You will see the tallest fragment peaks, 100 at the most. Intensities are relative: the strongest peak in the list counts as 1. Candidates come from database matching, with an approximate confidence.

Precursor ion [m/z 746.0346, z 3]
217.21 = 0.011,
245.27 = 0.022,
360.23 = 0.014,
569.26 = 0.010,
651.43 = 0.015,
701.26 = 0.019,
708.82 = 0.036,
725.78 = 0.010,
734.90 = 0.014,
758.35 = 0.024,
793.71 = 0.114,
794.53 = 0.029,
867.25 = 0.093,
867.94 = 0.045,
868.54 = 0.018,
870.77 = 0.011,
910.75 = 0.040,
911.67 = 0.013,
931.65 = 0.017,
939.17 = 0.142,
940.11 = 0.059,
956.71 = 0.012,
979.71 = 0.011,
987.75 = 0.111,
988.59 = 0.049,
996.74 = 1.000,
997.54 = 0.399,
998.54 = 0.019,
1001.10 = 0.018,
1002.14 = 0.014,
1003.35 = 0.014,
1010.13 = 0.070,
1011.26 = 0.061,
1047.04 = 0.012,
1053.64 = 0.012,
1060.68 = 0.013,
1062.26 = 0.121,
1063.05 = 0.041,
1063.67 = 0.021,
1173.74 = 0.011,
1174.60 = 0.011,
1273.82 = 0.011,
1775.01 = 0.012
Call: IMDGSFANQVLAQMHLFDAK (confident, 99%)
Elemental formula: C99H154N26O29S2
Precursor error: +0.1 ppm
Bonds covered: 9 of 19
Assigned peaks: b2 = 245.27; b6 = 651.43; y19^3 = 708.82; y13^2 = 758.35; y14^2 = 793.71; y15^2 = 867.25; y16^2 = 910.75; y17^2 = 939.17; y18-18^2 = 987.75; y18^2 = 996.74; b18^2 = 1010.13; y19^2 = 1062.26; b10 = 1063.67; y10 = 1173.74

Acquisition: The study's record names Bathymodiolus thermophilus and Bathymodiolus azoricus. Sample conditions: material: gill tissue. Proteolytic enzyme: trypsin. Fragment tolerance: 0.5 m/z.